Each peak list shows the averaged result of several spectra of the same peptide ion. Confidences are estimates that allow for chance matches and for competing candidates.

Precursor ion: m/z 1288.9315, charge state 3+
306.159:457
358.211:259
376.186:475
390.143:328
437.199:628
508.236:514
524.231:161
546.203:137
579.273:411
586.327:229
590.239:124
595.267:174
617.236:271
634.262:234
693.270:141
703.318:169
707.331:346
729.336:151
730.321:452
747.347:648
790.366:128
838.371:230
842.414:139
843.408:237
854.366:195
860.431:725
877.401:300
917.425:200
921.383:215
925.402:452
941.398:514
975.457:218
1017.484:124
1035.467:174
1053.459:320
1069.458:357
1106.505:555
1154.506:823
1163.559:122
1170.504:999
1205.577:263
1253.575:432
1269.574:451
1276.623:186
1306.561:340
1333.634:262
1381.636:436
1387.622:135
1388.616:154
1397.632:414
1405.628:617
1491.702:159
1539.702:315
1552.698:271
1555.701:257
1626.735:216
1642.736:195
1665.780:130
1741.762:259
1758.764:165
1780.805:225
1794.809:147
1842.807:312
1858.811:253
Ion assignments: 306.159 = y2, 358.211 = internal-PFL, 376.186 = internal-FID, 390.143 = b4, 437.199 = y3, 508.236 = y4, 579.273 = y5, 586.327 = internal-PFLLD, 617.236 = b6-NH3, 634.262 = b6, 707.331 = y6, 729.336 = b7-H2O, 730.321 = b7-NH3, 747.347 = b7, 790.366 = y7-CH4SO, 842.414 = b8-H2O, 843.408 = b8-NH3, 854.366 = y7, 860.431 = b8, 877.401 = y8-CH4SO, 941.398 = y8, 975.457 = b9, 1069.458 = y9, 1106.505 = y10-CH4SO, 1170.504 = y10, 1205.577 = y11-CH4SO, 1269.574 = y11, 1276.623 = y12-CH4SO, 1306.561 = b12, 1333.634 = y13-CH4SO, 1387.622 = b13-H2O, 1388.616 = b13-H2O isotope, 1397.632 = y13, 1405.628 = b13, 1491.702 = y15-CH4SO, 1552.698 = b14, 1555.701 = y15, 1642.736 = y16, 1665.780 = b15, 1780.805 = b16, 1794.809 = y18-CH4SO, 1858.811 = y18
Putative peptide: SGMNPFLLDSEDVFIDLLTDSGTGAVTQSM(ox)QAAMMR 99%
Modifications: oxidation on M30
Chemical formula: C163H262N42O58S4
Explained intensity: 71%
Bond coverage: 24 of 35
Protein: Tryptophanase (tnaA, P0A853)

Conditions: organism=Escherichia coli. Fragmentation type: HCD.